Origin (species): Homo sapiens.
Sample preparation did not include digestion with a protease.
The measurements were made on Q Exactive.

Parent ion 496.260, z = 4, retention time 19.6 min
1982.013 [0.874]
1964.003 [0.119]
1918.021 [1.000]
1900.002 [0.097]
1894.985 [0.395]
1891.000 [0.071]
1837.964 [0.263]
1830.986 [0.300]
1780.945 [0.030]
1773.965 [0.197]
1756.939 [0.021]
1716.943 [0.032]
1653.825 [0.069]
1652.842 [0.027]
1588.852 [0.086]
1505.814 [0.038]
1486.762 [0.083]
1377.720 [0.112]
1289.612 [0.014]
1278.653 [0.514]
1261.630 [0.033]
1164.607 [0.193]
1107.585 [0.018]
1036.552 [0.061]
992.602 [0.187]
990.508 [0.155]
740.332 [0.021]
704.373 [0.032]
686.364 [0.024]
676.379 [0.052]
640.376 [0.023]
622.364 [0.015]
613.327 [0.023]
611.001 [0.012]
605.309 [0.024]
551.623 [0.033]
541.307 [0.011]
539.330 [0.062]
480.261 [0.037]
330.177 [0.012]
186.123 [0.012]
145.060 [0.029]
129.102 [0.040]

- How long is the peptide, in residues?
  19 residues.

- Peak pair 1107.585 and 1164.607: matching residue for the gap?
  Observed 57.022, residue mass 57.021, matched to glycine (G).

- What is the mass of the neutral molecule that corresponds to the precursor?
  The m/z less the proton mass (1.00728), all multiplied by 4, is 1981.011 Da.

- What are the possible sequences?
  {"SGGKM[Oxidation]KVNGAPREDARPVP": "secure"}

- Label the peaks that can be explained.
    539.33 y5
  1036.55 y9
  1107.59 y10
  1164.61 y11
  1278.65 y12
  1377.72 y13
  1505.81 y14
  1652.84 y15
  551.62 y15+++
  1780.95 y16
  1837.96 y17
  613.33 y17+++
  1894.99 y18
  145.06 b2
  330.18 b4
  605.31 b6
  704.37 b7
  1261.63 y12-NH3
  1588.85 y15-CH4SO
  1716.94 y16-CH4SO
  1773.97 y17-CH4SO
  1830.99 y18-CH4SO
  541.31 b6-CH4SO
  640.38 b7-CH4SO
  686.36 b7-H2O
  676.38 a7
  480.26 parent-CH4SO++++
  1982.01 parent